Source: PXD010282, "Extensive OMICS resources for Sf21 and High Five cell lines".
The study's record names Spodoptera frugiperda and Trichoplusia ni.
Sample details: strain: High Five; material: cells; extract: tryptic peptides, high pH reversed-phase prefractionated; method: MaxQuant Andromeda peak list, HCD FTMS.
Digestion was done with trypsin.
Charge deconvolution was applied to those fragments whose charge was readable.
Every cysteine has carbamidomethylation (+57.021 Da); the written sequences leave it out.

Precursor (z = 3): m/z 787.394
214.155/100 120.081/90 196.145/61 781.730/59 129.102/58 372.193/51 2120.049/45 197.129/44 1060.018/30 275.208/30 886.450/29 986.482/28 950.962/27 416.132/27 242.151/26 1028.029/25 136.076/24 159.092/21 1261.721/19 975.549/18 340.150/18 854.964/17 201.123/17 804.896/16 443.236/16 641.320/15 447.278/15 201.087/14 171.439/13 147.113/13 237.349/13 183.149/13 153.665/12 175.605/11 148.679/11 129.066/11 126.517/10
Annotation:
* 147.113 = y1
* 275.208 = y2
* 975.549 = y8
* 1261.721 = y11
* 804.896 = y14^2
* 886.450 = y15^2
* 950.962 = y16^2
* 986.482 = y17^2
* 1060.018 = y18^2
* 242.151 = b2
* 129.102 = y1-18
* 372.193 = b3-17
* 443.236 = b4-17
* 214.155 = a2
* 781.730 = parent-17^3
* 201.087 = AE internal
* 120.081 = imm. F
* 136.076 = imm. Y
Plausible peptides:
  QIFAEYEAM(+15.99)TGKDIEETIKK, fairly confident
Modified residues: oxidation on M9; Molecular formula: C104H166N24O36S; Intensity explained: 62%; From protein: Annexin (LOC113499683, A0A7E5W5V9); Residues: 214-233; Precursor neutral mass: 2359.160 Da